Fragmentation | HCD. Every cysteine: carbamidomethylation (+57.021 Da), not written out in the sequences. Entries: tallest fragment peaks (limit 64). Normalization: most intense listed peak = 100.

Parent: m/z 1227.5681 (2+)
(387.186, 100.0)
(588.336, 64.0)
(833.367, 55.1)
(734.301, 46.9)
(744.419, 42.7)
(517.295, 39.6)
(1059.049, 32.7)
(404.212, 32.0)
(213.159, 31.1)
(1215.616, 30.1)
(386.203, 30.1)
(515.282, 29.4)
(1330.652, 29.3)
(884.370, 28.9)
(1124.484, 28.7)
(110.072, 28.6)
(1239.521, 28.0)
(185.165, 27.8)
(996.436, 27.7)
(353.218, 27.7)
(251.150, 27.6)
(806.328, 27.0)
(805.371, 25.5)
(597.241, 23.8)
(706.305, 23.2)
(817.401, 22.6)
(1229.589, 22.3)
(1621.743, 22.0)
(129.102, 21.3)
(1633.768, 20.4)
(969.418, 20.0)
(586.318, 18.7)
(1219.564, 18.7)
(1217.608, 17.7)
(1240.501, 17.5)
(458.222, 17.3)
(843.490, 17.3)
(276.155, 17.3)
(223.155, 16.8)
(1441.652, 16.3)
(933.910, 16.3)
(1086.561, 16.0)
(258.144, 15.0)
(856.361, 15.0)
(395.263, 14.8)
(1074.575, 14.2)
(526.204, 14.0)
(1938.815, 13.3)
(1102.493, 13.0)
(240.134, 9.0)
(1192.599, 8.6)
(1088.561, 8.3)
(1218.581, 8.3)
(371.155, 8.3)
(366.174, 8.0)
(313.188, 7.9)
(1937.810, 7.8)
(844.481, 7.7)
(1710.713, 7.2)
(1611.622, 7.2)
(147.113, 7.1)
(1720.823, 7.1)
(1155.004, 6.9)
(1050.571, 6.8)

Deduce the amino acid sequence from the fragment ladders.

Precursor at m/z 1227.5681 and 2+, hence neutral mass 2453.122 Da.

With water plus a proton (19.018) as the starting point, the y ladder from the C-terminus reads:
y1 147.113: +128.095 = K
y2 276.155: +129.042 = E
y3 404.212: +128.057 = Q
y4 517.295: +113.083 = L/I
y5 588.336: +71.041 = A
y? 744.419: +156.083 = a gap that could be R, or G + V
y? 843.490: +99.071 = V
y? 1086.561: +243.071 = a gap that could be D + Q, or E + N
y? 1215.616: +129.055 = E
y? 1330.652: +115.036 = a gap consistent with D
y? 1720.823: +390.171 = an open gap
The gap from the last y ion to the whole peptide (MH+) is 733.31, which corresponds to an open gap

Reading the b ions from the N-terminus, with a proton (1.007) as the start:
b2 251.150: +250.143 = a gap that could be H + L/I
b3 366.174: +115.024 = D
b4 526.204: +160.030 = C(+57.02)
b5 597.241: +71.037 = A
b6 734.301: +137.060 = H
b7 833.367: +99.066 = V
b8 996.436: +163.069 = Y
b9 1124.484: +128.048 = Q
b10 1239.521: +115.037 = a gap consistent with D
b? 1710.713: +471.192 = an open gap

Partial sequence: <gap 250.143>DCAHVYQ<gap 115.037>E<gap 243.071>V<gap 156.083>ALQEK. L = Leu or Ile.

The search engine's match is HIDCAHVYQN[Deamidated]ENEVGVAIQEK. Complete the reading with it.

Gap 250.143 -> HI (250.143)
Gap 115.037 -> N[Deamidated] (115.027)
Gap 243.071 -> NE (243.086)
Gap 156.083 -> GV (156.090)
The peptide's calculated mass is 2453.128 Da.

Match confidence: high
Fragment ions:
ion	m/z
y1	147.113
y2	276.155
y3	404.212
y4	517.295
y5	588.336
y7	744.419
y8	843.490
y10	1086.561
y11	1215.616
y12	1330.652
y14	1621.743
y15	1720.823
y19^2	1102.493
b2	251.150
b3	366.174
b4	526.204
b5	597.241
b6	734.301
b7	833.367
b8	996.436
b9	1124.484
b10	1239.521
b13	1611.622
b13^2	806.328
b14	1710.713
b15^2	884.370
b16^2	933.910
b17	1937.810
b17^2	969.418
y1-18	129.102
y2-18	258.144
y3-18	386.203
y3-17	387.186
y13-17	1441.652
a2	223.155
a6	706.305
a7	805.371
precursor-18^2	1218.581
AIQ internal	313.188
imm. H	110.072
b17 M+1	1938.815